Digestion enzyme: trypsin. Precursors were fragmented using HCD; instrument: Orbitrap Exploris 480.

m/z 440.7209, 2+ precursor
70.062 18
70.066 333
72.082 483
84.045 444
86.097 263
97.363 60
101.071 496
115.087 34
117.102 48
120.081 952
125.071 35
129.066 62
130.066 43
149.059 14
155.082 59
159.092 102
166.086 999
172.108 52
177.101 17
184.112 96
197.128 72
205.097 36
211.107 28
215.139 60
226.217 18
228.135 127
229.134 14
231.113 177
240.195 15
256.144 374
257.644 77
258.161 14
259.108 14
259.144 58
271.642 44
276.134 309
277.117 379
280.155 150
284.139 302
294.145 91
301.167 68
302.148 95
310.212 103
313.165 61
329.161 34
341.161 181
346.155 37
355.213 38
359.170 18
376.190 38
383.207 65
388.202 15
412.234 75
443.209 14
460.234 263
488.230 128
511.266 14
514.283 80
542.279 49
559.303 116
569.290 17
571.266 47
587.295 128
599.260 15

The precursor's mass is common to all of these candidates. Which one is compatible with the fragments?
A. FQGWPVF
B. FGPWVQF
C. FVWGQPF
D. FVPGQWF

B, sequence FGPWVQF. Compare the matched b and y ions: 2 for A, 6 for B, 1 for C and 1 for D.

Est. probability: 0.99
Peak labels:
mz,ion
166.086,y1
294.145,y2
205.097,b2
302.148,b3
488.230,b4
587.295,b5
276.134,y2-H2O
277.117,y2-NH3
376.190,y3-NH3
284.139,b3-H2O
569.290,b5-H2O
177.101,a2
460.234,a4
559.303,a5
155.082,GP internal
228.135,VQ internal
341.161,GPW internal
383.207,PWV internal
511.266,PWVQ internal
70.066,imm P
72.082,imm V
84.045,imm Q-NH3
101.071,imm Q
120.081,imm F
159.092,imm W